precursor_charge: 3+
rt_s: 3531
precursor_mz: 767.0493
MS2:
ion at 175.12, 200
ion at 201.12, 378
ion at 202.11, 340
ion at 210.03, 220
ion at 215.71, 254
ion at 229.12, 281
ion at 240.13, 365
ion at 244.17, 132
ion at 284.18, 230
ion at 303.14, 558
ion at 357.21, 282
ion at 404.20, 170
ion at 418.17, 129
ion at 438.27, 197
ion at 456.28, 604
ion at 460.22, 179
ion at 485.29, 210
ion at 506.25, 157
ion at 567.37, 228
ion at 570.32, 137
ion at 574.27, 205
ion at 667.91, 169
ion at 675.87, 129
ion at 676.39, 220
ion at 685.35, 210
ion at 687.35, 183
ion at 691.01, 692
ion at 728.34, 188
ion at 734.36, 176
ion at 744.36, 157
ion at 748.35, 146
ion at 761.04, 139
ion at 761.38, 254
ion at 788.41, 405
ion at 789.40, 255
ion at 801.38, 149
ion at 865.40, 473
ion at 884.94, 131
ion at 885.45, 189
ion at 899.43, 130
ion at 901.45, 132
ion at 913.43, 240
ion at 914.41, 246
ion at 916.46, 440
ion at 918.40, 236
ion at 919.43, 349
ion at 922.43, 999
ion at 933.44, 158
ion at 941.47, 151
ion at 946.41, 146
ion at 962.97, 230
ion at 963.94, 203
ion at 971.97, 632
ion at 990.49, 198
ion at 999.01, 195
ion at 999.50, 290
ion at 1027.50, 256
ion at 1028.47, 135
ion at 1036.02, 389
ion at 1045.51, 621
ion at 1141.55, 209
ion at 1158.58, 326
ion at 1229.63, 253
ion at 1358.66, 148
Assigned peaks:
m/z 201.12: a2
m/z 229.12: b2
m/z 303.14: y2
m/z 357.21: b3
m/z 418.17: y3
m/z 438.27: b4-18
m/z 456.28: b4
m/z 570.32: b5
m/z 574.27: y4
m/z 687.35: y5
m/z 691.01: y18(3+)
m/z 744.36: y12(2+)
m/z 761.04: p-18(3+)
m/z 761.38: p-17(3+)
m/z 788.41: y6
m/z 801.38: y13(2+)
m/z 865.40: y15(2+)
m/z 899.43: y7-17
m/z 913.43: y16-18(2+)
m/z 916.46: y7
m/z 922.43: y16(2+)
m/z 941.47: b9
m/z 962.97: y17-18(2+)
m/z 971.97: y17(2+)
m/z 990.49: b18-17(2+)
m/z 999.01: b18(2+)
m/z 999.50: b18(2+) M+1
m/z 1027.50: y8-18
m/z 1028.47: y8-17
m/z 1036.02: y18(2+)
m/z 1045.51: y8
m/z 1141.55: b11
m/z 1158.58: y9
m/z 1229.63: y10
m/z 1358.66: y11
Proposed peptides: {"VEKVNGANEEALEQTLRDFH": "99%"}
Modified residues: none | Molecular formula: C98H155N29O35 | Calculated monoisotopic mass: 2298.1240 Da | Backbone bonds with an ion: 16 of 19 | Protein: Flagellar outer arm dynein 14 kDa light chain LC5 (Esi_0164_0065, D7FM89) | Protein positions: 104-123 | Species: Ectocarpus siliculosus

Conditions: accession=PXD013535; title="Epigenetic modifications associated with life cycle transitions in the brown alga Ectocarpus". The sample analysed here came from Ectocarpus siliculosus. The study surveys histone post-translational modifications in the brown alga Ectocarpus by mass spectrometry of gel-purified histones. It combines this census with ChIP-seq and RNA-seq of sporophyte and gametophyte generations to relate histone marks to generation-biased gene expression. The deposited runs are identification runs. Conditions of this sample: strain: Ec32; material: histones from isolated nuclei; extract: acid-extracted histones, SDS-PAGE gel band, protease digest. The proteins were cleaved with trypsin. Spectra were recorded on Q Exactive HF-X using HCD fragmentation.